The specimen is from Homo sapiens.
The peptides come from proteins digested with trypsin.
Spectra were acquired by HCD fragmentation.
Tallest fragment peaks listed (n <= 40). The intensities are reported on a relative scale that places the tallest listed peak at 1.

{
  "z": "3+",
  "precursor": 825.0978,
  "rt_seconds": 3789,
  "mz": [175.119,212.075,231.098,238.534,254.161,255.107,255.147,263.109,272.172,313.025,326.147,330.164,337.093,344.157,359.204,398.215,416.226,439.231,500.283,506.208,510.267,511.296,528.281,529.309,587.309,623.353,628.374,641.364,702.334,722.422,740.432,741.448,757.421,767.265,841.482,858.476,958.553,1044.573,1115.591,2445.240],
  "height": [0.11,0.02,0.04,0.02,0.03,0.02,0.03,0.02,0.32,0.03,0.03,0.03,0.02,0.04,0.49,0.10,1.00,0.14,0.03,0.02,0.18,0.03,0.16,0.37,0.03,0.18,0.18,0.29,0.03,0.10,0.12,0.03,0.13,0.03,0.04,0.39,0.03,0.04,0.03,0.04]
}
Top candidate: GGGTALAIVTSGELDSSVTEVLGSPR (0.99)
PTMs: none | Chemical formula: C104H177N29O40 | Theoretical neutral mass: 2472.2708 Da | Share of listed intensity explained: 93% | Backbone bonds with an ion: 14 of 25 | Protein match: Transcription factor Sp4 (SP4, Q02446) | Protein's organism: Homo sapiens | Observed mass: 2472.272 Da | Order not shown by the fragments: G1-A5, L6-A7, S11-S16, S17-V18
Assigned peaks: y4 at 416.226 | y3 at 359.204 | y8 at 858.476 | y5 at 529.309 | y2 at 272.172 | b8 at 641.364 | b8-H2O at 623.353 | y6 at 628.374 | b7-H2O at 510.267 | b7 at 528.281 | b6-H2O at 439.231 | y7 at 757.421 | b9 at 740.432 | y1 at 175.119 | y4-H2O at 398.215 | b9-H2O at 722.422 | internal TE at 231.098 | y10 at 1044.573 | b5 at 344.157 | b10 at 841.482 | y5-H2O at 511.296 | internal VTE at 330.164 | b5-H2O at 326.147 | y2-H2O at 254.161 | a7 at 500.283 | y2-NH3 at 255.147 | b4-H2O at 255.107